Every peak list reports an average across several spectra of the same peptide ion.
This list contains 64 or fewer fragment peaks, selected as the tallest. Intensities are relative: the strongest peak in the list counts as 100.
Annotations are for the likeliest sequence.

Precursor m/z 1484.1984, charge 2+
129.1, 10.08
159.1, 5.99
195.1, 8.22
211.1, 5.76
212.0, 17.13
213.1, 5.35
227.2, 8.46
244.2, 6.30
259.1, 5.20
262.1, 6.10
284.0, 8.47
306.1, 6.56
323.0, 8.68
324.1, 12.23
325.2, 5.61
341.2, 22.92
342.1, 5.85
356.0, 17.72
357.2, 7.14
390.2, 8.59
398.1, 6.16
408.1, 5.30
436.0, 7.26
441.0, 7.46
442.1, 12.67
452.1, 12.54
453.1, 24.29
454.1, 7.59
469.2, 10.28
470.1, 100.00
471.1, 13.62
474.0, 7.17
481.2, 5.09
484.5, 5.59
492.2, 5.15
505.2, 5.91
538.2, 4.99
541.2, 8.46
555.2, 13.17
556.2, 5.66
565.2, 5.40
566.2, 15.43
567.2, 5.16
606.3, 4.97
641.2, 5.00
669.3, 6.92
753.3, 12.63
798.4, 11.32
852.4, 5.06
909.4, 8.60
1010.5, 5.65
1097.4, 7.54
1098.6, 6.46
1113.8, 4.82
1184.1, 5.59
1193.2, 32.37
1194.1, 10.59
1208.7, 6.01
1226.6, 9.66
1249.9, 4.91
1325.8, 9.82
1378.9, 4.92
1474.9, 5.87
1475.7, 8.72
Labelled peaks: [(262.1, "y2 +DK"), (390.2, "y3 +K"), (505.2, "y4 +D"), (606.3, "y5 +T"), (753.3, "y6 +F"), (852.4, "y7 +V"), (909.4, "y8 +G"), (1010.5, "y9 +T"), (1097.4, "y10 +S"), (1226.6, "y11 +E"), (1325.8, "y12 +V"), (1193.2, "y22²⁺"), (212.0, "b2 +NP"), (341.2, "b3 +E"), (470.1, "b4 +E"), (129.1, "y1-H2O"), (244.2, "y2-H2O"), (1208.7, "y11-H2O"), (1184.1, "y22-H2O²⁺"), (195.1, "b2-NH3"), (323.0, "b3-H2O"), (324.1, "b3-NH3"), (452.1, "b4-H2O"), (453.1, "b4-NH3"), (565.2, "b5-H2O"), (566.2, "b5-NH3"), (442.1, "a4"), (555.2, "a5"), (159.1, "immonium W"), (454.1, "b4-NH3 13C"), (471.1, "b4 13C"), (567.2, "b5-NH3 13C"), (1098.6, "y10 13C")]
Peptide call: NPEEIPWGEAGAEYVVESTGVFTDKDK
Probability: 99%
Formula: C132H195N31O47; Calculated monoisotopic mass: 2966.3822 Da; Share of listed intensity explained: 67%; Cleavages seen: 15 of 26; Order not fixed by the main ion series: N1-P2, P6-V15, D26-K27

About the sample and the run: Sample species: Zea mays. Tandem mass spectra were obtained by HCD. MS2 resolution: low (0.5 m/z tolerance).